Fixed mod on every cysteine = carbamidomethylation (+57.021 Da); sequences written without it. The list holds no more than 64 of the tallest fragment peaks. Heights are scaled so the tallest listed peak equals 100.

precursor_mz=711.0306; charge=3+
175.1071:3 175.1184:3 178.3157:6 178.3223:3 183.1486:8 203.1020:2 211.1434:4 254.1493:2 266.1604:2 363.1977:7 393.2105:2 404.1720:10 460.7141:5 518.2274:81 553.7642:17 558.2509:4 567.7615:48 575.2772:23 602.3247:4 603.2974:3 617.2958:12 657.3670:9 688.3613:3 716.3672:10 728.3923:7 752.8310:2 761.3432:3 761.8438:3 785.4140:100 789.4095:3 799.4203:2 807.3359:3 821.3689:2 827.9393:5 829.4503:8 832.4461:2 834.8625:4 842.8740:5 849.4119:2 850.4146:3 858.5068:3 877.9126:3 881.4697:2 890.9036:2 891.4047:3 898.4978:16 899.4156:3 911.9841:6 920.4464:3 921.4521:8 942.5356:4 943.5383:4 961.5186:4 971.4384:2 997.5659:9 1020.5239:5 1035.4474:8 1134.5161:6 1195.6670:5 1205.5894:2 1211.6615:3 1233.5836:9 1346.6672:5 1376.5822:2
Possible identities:
#1 (carb)-ERPEHDIDVVIPIPDTSR | 40%
Measured neutral mass: 2130.070 Da
Interpreted peaks:
175.1184: y(1)+
183.1486: internal-IP-CO
211.1434: internal-IP
363.1977: y(3)+
393.2105: y(7)++
404.1720: b(6)++
460.7141: b(7)++
518.2274: b(8)++
558.2509: y(5)-NH3+
567.7615: b(9)++
575.2772: y(5)+
617.2958: b(10)++
688.3613: y(6)+
785.4140: y(7)+
807.3359: b(6)+
881.4697: y(8)-NH3+
898.4978: y(8)+
997.5659: y(9)+
1035.4474: b(8)+
1134.5161: b(9)+
1205.5894: a(10)+
1211.6615: y(11)+
1233.5836: b(10)+
1346.6672: b(11)+

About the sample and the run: Sample conditions: organism: Homo sapiens; method: Orbitrap Fusion Lumos, trypsin digest, EThcD. Proteins were proteolysed with trypsin. Which fragmentation method? HCD.